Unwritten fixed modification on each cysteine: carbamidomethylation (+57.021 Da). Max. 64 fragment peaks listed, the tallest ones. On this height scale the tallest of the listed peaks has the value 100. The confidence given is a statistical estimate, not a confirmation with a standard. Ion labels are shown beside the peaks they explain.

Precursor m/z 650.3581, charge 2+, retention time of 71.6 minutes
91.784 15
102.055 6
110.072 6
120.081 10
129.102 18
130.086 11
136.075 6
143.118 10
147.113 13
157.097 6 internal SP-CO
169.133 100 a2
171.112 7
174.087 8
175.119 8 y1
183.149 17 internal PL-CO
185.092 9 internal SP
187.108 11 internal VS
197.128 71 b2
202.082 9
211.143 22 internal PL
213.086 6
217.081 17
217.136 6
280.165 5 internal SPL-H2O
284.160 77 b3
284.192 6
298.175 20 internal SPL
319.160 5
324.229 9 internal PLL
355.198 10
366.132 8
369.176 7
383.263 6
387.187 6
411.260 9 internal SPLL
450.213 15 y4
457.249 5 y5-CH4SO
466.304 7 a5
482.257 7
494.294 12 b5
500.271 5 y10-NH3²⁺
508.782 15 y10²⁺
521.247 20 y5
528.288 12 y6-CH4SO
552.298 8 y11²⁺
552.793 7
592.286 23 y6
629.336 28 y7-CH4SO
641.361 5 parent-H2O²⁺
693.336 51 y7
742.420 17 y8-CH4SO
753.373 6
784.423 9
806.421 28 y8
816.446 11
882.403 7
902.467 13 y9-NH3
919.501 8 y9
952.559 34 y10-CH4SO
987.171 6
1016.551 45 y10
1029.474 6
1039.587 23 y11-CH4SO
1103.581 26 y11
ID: PVSPLLTAAGM[Oxidation]AR [0.99]
Molecular formula: C56H98N16O17S; Share of listed intensity explained: 75%; Bond coverage: 9 of 12; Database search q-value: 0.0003; Protein's organism: Mus musculus; Stretches of unproven order: P1-V2, G10-A12

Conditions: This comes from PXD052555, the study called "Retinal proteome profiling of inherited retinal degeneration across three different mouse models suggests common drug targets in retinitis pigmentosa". Derived from Mus musculus. Frozen retinas ground in liquid nitrogen, lysed in SDC buffer, reduced with TCEP, alkylated with chloroacetamide, digested with Lys-C and trypsin, desalted on C18; label-free DDA LC-MS/MS on Q Exactive, MaxQuant/MaxLFQ quantification. Experimental condition: material: retina; genotype: wild type; health: healthy; time: postnatal day 38; setting: dark rearing to postnatal day 28, then cyclic light rearing for 9 days; sex: female. The digest was prepared with trypsin. Which instrument and fragmentation? Q Exactive and HCD.